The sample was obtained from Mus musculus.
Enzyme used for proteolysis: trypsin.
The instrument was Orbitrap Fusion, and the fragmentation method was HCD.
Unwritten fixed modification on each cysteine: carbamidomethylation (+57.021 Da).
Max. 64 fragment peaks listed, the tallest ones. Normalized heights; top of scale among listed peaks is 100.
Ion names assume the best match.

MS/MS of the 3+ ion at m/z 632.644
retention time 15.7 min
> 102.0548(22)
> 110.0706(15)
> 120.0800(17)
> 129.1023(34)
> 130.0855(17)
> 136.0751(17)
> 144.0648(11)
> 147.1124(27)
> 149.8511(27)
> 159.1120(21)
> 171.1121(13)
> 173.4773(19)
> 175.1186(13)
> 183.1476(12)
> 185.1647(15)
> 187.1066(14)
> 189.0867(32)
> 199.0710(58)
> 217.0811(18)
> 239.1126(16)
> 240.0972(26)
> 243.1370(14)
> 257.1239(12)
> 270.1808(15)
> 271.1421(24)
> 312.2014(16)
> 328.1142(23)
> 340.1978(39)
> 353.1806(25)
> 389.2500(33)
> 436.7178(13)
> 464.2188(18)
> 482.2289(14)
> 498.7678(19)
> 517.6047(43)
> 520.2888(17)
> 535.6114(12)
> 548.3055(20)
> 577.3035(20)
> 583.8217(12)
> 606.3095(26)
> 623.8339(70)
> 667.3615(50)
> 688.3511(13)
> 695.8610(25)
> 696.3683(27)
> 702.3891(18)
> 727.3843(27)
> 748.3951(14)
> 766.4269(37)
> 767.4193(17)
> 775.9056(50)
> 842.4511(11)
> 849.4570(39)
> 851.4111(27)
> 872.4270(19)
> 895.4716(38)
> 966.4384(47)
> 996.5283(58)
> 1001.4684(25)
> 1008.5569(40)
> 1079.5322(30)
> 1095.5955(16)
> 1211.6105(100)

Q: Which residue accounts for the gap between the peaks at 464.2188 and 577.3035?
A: The peaks are 113.0847 apart, matching leucine or isoleucine (L/I) with residue mass 113.0841.

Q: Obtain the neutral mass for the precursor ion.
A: Mass (neutral) 1894.910 Da, computed as (m/z − 1.00728) × 3.

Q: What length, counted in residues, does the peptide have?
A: The peptide is 16 residues long.

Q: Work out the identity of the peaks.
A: 147.1124 -> y1, 464.2188 -> y4, 577.3035 -> y5, 872.4270 -> y8, 436.7178 -> y8^2, 1001.4684 -> y9, 1211.6105 -> y11, 606.3095 -> y11^2, 727.3843 -> y12^2, 775.9056 -> y13^2, 517.6047 -> y13^3, 217.0811 -> b2, 129.1023 -> y1-18, 130.0855 -> y1-17, 199.0710 -> b2-18, 328.1142 -> b3-18, 189.0867 -> a2, 102.0548 -> imm. E, 110.0706 -> imm. H

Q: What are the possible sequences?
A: DTEPK(+114.04)PLEGTHLMGEK
Probability correct: 99%